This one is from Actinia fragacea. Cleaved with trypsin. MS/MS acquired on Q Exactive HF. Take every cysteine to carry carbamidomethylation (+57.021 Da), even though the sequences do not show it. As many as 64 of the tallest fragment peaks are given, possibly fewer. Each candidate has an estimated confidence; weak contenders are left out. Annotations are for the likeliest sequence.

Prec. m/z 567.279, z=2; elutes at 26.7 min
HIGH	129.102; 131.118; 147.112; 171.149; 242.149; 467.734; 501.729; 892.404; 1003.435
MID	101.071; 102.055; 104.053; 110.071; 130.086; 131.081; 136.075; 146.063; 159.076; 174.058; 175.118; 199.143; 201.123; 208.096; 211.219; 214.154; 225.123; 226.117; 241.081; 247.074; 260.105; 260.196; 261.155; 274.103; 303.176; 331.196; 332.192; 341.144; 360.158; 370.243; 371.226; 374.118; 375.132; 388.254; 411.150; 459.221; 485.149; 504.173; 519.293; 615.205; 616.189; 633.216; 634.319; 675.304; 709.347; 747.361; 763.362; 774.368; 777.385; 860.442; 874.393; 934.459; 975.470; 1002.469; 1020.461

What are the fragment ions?
  147.11 y1 +K
  260.20 y2 +I
  388.25 y3 +Q
  519.29 y4 +M
  634.32 y5 +D
  763.36 y6 +E
  892.40 y7 +E
  1020.46 y8 +Q
  242.15 b2 +IQ
  129.10 y1-H2O
  130.09 y1-NH3
  370.24 y3-H2O
  371.23 y3-NH3
  874.39 y7-H2O
  1003.44 y8-NH3
  501.73 y8-H2O 2+
  225.12 b2-NH3
  214.15 a2
  374.12 EED internal
  375.13 DMQ internal
  504.17 EDMQ internal
  101.07 imm. Q
  102.06 imm. E
  104.05 imm. M

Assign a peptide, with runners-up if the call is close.
IQEEDMQIK, very strong

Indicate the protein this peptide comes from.
Flotillin-1-like (LOC116308665, A0A6P8JF55, Actinia tenebrosa), residues 251 to 259.

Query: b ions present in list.
b2.